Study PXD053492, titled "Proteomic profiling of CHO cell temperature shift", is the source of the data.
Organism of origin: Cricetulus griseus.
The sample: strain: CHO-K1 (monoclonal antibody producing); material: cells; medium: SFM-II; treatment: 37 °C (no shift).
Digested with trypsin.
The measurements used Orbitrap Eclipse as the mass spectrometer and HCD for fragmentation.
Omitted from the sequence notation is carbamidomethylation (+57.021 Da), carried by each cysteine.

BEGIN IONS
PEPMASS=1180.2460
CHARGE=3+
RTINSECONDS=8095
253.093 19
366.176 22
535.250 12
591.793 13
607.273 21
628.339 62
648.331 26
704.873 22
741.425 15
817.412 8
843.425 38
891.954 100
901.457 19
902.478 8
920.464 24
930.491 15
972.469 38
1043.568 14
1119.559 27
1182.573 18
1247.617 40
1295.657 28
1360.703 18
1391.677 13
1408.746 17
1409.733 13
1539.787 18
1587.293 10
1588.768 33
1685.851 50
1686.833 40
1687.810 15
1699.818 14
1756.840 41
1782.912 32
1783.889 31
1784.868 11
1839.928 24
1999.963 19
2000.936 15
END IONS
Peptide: DHLPPPGEEPLILMCGPPPMIQFACLPNLER (almost certain)
Modified residues: only the fixed ones | Molecular formula: C158H248N40O44S4 | Precursor neutral mass: 3537.716 Da
Annotation: 628.339 is y5 | 741.425 is y6 | 901.457 is y7 | 1119.559 is y9 | 1247.617 is y10 | 1360.703 is y11 | 1685.851 is y14 | 843.425 is y14(2+) | 1782.912 is y15 | 891.954 is y15(2+) | 1839.928 is y16 | 920.464 is y16(2+) | 1999.963 is y17 | 1587.293 is y28(2+) | 253.093 is b2 | 366.176 is b3 | 535.250 is b10(2+) | 1182.573 is b11 | 591.793 is b11(2+) | 1295.657 is b12 | 648.331 is b12(2+) | 1408.746 is b13 | 704.873 is b13(2+) | 1539.787 is b14 | 1699.818 is b15 | 1756.840 is b16 | 607.273 is PPPGEE internal